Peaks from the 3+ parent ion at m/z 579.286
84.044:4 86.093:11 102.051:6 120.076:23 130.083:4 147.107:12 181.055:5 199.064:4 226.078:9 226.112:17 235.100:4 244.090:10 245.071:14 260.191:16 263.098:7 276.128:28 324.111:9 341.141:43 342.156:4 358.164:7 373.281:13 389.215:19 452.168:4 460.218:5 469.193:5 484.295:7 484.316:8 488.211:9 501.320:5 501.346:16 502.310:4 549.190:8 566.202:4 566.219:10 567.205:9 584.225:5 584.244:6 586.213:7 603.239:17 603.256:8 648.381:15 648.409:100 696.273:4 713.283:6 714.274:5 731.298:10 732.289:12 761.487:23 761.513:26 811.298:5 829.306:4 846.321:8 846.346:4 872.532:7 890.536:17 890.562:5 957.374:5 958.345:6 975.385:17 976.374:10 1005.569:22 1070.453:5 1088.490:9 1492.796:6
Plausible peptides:
1. ENPQDFDELFQILK - 0.99
Modifications: none
Explained intensity: 54%
Organism: Helicobacter pylori
Peaks accounted for:
84.044 4 imm(E-18)
86.093 11 ?
102.051 6 ?
120.076 23 ?
130.083 4 ?
147.107 12 ?
181.055 5 ?
199.064 4 ?
226.078 9 b2-18
226.112 17 ?
235.100 4 ?
244.090 10 b2
245.071 14 ?
260.191 16 ?
263.098 7 ?
276.128 28 ?
324.111 9 ?
341.141 43 b3
342.156 4 ?
358.164 7 internal-DEL
373.281 13 y3
389.215 19 ?
452.168 4 ?
460.218 5 ?
469.193 5 ?
484.295 7 ?
484.316 8 y4-17
488.211 9 internal-PQDF
501.320 5 ?
501.346 16 y4
502.310 4 ?
549.190 8 ?
566.202 4 ?
566.219 10 b5-18
567.205 9 b5-17
584.225 5 b5
584.244 6 ?
586.213 7 ?
603.239 17 internal-PQDFD
603.256 8 ?
648.381 15 ?
648.409 100 y5
696.273 4 ?
713.283 6 b6-18
714.274 5 b6-17
731.298 10 b6
732.289 12 ?
761.487 23 y6
761.513 26 ?
811.298 5 ?
829.306 4 b7-17
846.321 8 b7
846.346 4 ?
872.532 7 y7-18
890.536 17 y7
890.562 5 ?
957.374 5 b8-18
958.345 6 b8-17
975.385 17 b8
976.374 10 ?
1005.569 22 y8
1070.453 5 b9-18
1088.490 9 ?
1492.796 6 y12

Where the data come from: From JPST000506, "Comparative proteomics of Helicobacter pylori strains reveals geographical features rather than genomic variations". Bacterial cell lysates digested with trypsin, with phosphopeptide analysis; LC-MS/MS on Q Exactive and TripleTOF 5600 instruments. Sample conditions: organism: Helicobacter pylori. The peptides result from digestion with trypsin.